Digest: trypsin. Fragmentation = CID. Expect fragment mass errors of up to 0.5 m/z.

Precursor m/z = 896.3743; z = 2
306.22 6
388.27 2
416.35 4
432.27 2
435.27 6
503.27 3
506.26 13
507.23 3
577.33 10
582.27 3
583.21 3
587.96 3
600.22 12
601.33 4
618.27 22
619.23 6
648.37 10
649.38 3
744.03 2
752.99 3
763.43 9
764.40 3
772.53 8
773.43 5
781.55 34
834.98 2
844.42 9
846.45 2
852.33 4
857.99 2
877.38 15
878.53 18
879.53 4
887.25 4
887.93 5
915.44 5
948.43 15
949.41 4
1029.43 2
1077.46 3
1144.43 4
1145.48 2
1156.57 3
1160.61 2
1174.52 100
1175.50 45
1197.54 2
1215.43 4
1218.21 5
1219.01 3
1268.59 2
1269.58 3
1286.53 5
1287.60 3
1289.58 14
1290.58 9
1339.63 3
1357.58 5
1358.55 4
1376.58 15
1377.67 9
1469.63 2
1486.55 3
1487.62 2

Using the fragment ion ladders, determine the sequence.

A neutral mass of 1790.734 Da follows from the precursor at m/z 896.3743 with charge 2+.

y series, C-terminal residue first, counted from water plus a proton (19.018):
y2 306.22: +287.20 = a gap consistent with M + R, or T + W
y3 435.27: +129.05 = E
y4 506.26: +70.99 = A
y5 577.33: +71.07 = A
y6 648.37: +71.04 = A
y7 763.43: +115.06 = D
y8 877.38: +113.95 = N
y9 948.43: +71.05 = A
y10 1077.46: +129.03 = E
y11 1174.52: +97.06 = P
y12 1289.58: +115.06 = D
y13 1376.58: +87.00 = S
Beyond the last y ion, up to the whole peptide (MH+): 415.16 = an unresolved gap

b series from the N-terminal end, starting value H+ (1.007):
b? 416.35: +415.34 = an unresolved gap
b? 503.27: +86.92 = S
b? 618.27: +115.00 = D
b? 844.42: +226.15 = a gap consistent with E + P, or L/I + L/I
b? 915.44: +71.02 = A
b? 1029.43: +113.99 = N
b? 1144.43: +115.00 = D
b? 1215.43: +71.00 = A
b? 1286.53: +71.10 = A
b? 1357.58: +71.05 = A
b? 1486.55: +128.97 = E
Going from the last b ion to the whole peptide (MH+ minus water): 287.18 = a gap consistent with M + R, or T + W

The steps fix [gap 415.34]SDPEANDAAAE[gap 287.20], where a mass stands for residues that they leave open.

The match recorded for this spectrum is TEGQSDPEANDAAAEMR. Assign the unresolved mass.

TEGQ accounts for the 415.34 gap (calc. 415.170).
MR accounts for the 287.20 gap (calc. 287.142).
Total: 1790.738 Da calculated, 1790.734 Da from the precursor.

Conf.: high, 99%
Ion assignments:
306.22: y2
388.27: a4
416.35: b4
435.27: y3
503.27: b5
506.26: y4
507.23: y4 13C
577.33: y5
587.96: y11++
600.22: b6-H2O
618.27: b6
619.23: b6 13C
648.37: y6
649.38: y6 13C
752.99: y14++
763.43: y7
764.40: y7 13C
781.55: y15++
844.42: b8
877.38: y8
915.44: b9
948.43: y9
949.41: y9 13C
1029.43: b10
1077.46: y10
1144.43: b11
1145.48: b11 13C
1156.57: y11-H2O
1174.52: y11
1175.50: y11 13C
1197.54: b12-H2O
1215.43: b12
1268.59: b13-H2O
1269.58: b13-NH3
1286.53: b13
1287.60: b13 13C
1289.58: y12
1290.58: y12 13C
1339.63: b14-H2O
1357.58: b14
1376.58: y13
1377.67: y13 13C
1469.63: b15-NH3
1486.55: b15